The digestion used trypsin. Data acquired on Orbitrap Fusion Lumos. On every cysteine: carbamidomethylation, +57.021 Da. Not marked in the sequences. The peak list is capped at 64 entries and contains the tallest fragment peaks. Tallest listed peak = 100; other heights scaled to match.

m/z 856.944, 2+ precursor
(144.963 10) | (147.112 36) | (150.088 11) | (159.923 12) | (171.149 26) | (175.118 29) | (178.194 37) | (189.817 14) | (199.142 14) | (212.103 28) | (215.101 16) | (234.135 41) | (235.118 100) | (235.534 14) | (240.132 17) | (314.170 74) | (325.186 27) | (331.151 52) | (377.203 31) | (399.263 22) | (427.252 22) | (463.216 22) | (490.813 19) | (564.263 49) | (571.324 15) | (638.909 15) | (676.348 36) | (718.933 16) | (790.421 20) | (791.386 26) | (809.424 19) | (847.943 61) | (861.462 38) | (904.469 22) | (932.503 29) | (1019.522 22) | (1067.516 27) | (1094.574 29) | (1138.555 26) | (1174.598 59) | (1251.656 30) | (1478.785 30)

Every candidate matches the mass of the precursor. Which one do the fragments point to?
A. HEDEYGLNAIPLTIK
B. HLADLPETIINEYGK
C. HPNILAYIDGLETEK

The peptide is HPNILAYIDGLETEK (C). b and y ion matches: 1 for A, 1 for B and 12 for C.

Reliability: confident
Labelled peaks:
y1: 147.112
PN internal: 212.103
b2: 235.118
PNI internal: 325.186
b3-H2O: 331.151
y3: 377.203
y6: 676.348
y7: 791.386
b7: 809.424
precursor-H2O^2: 847.943
y8: 904.469
b9-H2O: 1019.522
y9: 1067.516
b10: 1094.574
y10: 1138.555
y11: 1251.656
y13: 1478.785
Probably co-isolated: VVDLLNQAALITNDSK [z=2] - b2 199.142, b3 314.170, b4 427.252, y4 463.216, y5 564.263, y8 861.462, y9 932.503, y11 1174.598